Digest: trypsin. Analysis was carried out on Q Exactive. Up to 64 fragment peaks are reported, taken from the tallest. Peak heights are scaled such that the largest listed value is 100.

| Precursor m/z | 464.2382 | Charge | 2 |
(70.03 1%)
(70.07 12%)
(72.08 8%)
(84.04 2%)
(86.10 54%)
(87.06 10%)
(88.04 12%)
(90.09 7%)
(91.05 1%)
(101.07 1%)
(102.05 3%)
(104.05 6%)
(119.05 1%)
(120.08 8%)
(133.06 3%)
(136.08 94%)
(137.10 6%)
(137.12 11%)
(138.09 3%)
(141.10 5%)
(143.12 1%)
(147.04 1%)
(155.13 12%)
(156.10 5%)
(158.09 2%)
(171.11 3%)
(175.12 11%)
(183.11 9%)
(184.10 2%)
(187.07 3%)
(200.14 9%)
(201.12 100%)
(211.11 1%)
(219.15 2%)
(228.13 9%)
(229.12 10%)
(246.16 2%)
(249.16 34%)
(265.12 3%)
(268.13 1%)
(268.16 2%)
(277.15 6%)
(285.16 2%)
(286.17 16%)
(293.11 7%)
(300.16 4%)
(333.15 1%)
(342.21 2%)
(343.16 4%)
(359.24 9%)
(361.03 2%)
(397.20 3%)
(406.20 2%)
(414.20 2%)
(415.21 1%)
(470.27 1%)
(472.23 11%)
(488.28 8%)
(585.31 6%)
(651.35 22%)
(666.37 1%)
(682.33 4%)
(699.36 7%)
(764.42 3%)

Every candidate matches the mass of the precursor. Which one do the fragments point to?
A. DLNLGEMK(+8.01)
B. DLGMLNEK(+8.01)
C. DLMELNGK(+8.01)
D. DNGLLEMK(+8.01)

A
The counts of b and y ions that match are 8 for A, 3 for B, 3 for C and 3 for D.

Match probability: 0.99
Peaks accounted for: 155.13 (y1) | 286.17 (y2) | 415.21 (y3) | 472.23 (y4) | 585.31 (y5) | 699.36 (y6) | 229.12 (b2) | 343.16 (b3) | 137.12 (y1-18) | 268.16 (y2-18) | 397.20 (y3-18) | 682.33 (y6-17) | 211.11 (b2-18) | 88.04 (a1) | 201.12 (a2) | 143.12 (internal LG-28) | 171.11 (internal LG) | 187.07 (internal GE) | 200.14 (internal LN-28) | 228.13 (internal LN) | 285.16 (internal NLG) | 300.16 (internal LGE) | 414.20 (internal NLGE) | 84.04 (immonium E-18) | 86.10 (immonium L/I) | 87.06 (immonium N) | 102.05 (immonium E) | 104.05 (immonium M)